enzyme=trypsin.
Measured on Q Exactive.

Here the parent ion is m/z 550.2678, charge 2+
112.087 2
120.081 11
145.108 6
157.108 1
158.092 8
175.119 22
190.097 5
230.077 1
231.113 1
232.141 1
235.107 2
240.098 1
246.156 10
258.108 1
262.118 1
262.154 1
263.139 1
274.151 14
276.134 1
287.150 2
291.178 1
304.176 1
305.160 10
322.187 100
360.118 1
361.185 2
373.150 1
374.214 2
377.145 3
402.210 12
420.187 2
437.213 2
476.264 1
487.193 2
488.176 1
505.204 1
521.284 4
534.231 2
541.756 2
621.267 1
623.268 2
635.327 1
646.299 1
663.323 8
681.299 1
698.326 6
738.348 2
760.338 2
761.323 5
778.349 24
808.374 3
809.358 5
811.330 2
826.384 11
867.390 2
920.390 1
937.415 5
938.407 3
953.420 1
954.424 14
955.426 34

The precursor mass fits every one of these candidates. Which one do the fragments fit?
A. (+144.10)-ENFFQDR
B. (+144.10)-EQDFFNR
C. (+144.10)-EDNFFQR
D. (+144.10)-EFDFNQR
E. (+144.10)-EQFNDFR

E ((+144.10)-EQFNDFR). Matched b and y fragment ions: 3 for A, 5 for B, 3 for C, 3 for D and 10 for E.

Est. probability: 99%
Identified fragments: y(1) at 175.119 | y(2) at 322.187 | y(3) at 437.213 | y(4)²⁺ at 276.134 | y(5) at 698.326 | y(6) at 826.384 | b(1) at 274.151 | b(2) at 402.210 | b(4) at 663.323 | b(5) at 778.349 | y(1)-H2O at 157.108 | y(1)-NH3 at 158.092 | y(2)-H2O at 304.176 | y(2)-NH3 at 305.160 | y(3)-NH3 at 420.187 | y(4)-NH3 at 534.231 | y(5)-NH3 at 681.299 | y(6)-H2O at 808.374 | y(6)-NH3 at 809.358 | b(4)-NH3 at 646.299 | b(5)-H2O at 760.338 | b(5)-NH3 at 761.323 | a(1) at 246.156 | a(2) at 374.214 | a(3) at 521.284 | a(4) at 635.327 | prec-NH3²⁺ at 541.756 | ND internal at 230.077 | FN internal at 262.118 | FND internal at 377.145 | QFND internal at 505.204 | immonium R-NH3 at 112.087 | immonium F at 120.081 | intact tag at 145.108